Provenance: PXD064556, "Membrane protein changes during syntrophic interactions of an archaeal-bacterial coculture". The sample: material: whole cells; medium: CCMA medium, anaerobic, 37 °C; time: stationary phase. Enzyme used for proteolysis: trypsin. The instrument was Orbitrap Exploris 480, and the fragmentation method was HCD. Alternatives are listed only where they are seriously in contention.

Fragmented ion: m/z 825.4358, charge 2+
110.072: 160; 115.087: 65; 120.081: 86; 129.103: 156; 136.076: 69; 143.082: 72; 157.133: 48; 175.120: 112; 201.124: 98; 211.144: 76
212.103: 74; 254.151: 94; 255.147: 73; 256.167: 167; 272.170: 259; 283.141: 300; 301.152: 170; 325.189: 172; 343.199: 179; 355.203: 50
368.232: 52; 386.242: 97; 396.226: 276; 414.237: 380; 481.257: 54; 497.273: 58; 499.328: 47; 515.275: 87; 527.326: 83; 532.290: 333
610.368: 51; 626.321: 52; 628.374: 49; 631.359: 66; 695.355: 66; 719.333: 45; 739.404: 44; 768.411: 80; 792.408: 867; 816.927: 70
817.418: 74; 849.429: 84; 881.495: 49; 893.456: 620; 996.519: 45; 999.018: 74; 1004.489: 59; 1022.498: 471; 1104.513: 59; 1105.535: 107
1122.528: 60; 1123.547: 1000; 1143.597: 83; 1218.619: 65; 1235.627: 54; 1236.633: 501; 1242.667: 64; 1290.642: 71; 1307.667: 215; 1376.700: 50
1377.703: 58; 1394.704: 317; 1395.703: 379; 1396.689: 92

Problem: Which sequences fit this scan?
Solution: {"AAISALTETPYPYPR": "very high"}

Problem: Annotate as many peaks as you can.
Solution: 115.087: a(2), 136.076: imm(Y), 143.082: b(2), 175.120: y(1), 201.124: internal IS, 255.147: y(2)-17, 256.167: b(3), 272.170: y(2), 325.189: b(4)-18, 343.199: b(4), 386.242: a(5), 396.226: b(5)-18, 414.237: b(5), 499.328: a(6), 527.326: b(6), 532.290: y(4), 628.374: b(7), 695.355: y(5), 739.404: b(8)-18, 792.408: y(6), 816.927: precursor-17^2, 893.456: y(7), 1004.489: y(8)-18, 1022.498: y(8), 1105.535: y(9)-18, 1123.547: y(9), 1218.619: y(10)-18, 1236.633: y(10), 1290.642: y(11)-17, 1307.667: y(11), 1376.700: y(12)-18, 1377.703: y(12)-18 M+1, 1394.704: y(12), 1395.703: y(12) M+1
Further peaks fit a co-eluting peptide: MVLHPAAEDTGIVFDIHTAQGVR (3+), giving 631.359: y(6), 768.411: y(7), 849.429: b(8), 881.495: y(8), 1122.528: b(11), 1143.597: y(10), 1242.667: y(11)